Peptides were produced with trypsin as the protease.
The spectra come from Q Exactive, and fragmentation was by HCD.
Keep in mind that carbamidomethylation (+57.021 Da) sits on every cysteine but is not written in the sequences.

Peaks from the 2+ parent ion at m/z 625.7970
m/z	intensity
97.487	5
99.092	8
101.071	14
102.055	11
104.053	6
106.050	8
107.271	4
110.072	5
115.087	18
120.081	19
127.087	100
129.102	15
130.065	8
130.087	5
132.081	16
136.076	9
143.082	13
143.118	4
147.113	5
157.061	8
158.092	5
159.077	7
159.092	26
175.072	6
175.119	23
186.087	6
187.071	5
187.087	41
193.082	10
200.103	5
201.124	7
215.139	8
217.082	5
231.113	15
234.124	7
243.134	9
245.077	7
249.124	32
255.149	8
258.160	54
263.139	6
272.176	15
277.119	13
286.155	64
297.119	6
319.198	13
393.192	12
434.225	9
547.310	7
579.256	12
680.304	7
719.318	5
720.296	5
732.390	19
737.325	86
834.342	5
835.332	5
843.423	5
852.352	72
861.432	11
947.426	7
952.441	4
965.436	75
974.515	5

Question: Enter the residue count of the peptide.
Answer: Number of residues: 11.

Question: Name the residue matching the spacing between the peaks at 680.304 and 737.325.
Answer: Between the peaks lies a gap of 57.021, matching glycine (G), for which the residue mass is 57.021.

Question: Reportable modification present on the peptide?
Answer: No, nothing to report.

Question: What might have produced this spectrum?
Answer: VWIDGTGESMR (prob. 0.99)

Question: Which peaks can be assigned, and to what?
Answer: {"y(7)": 737.325, "y(9)": 965.436, "y(8)": 852.352, "b(2)": 286.155, "a(2)": 258.160, "immonium W": 159.092, "y(1)": 175.119, "y(3)": 393.192, "y(5)": 579.256, "immonium E": 102.055, "y(6)": 680.304, "GT internal": 159.077, "y(9)-H2O": 947.426, "immonium M": 104.053, "y(7)-NH3": 720.296, "y(1)-NH3": 158.092, "y(8)-NH3": 835.332, "y(7)-H2O": 719.318, "y(8)-H2O": 834.342, "GE internal": 187.071, "ES internal": 217.082}

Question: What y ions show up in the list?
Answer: y1, y3, y5, y6, y7, y8 and y9.

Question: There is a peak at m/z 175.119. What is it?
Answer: m/z 175.119 is due to y(1), that is, the last residue (R), charge 1+.

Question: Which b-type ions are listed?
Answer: b2.